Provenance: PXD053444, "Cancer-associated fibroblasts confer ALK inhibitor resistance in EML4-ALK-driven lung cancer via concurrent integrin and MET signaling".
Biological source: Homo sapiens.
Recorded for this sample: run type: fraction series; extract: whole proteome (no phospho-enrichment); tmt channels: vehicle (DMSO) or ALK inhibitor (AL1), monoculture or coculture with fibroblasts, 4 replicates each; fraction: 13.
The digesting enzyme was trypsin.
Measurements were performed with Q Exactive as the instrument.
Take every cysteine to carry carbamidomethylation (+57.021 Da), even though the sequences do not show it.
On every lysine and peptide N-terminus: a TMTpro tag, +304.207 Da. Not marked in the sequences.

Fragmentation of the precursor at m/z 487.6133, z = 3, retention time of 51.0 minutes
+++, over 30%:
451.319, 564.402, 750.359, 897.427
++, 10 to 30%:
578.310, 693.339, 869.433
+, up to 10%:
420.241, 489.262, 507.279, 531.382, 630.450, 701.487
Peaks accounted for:
* 451.319 = y1
* 564.402 = y2
* 420.241 = b1
* 507.279 = b2
* 578.310 = b3
* 693.339 = b4
* 750.359 = b5
* 897.427 = b6
* 489.262 = b2-H2O
* 869.433 = a6
Putative IDs:
- DSADGFLK [high]
Modifications: only the fixed ones | Calculated monoisotopic mass: 1459.8168 Da | Mass error: +0.9 ppm | Explained intensity: 96% | Bonds covered: 7 of 7 | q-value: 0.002 | Source protein: Serotransferrin (TF, Q29443) | Protein's organism: Bos taurus | Neutral mass: 1459.818 Da | Order not fixed by the main ion series: none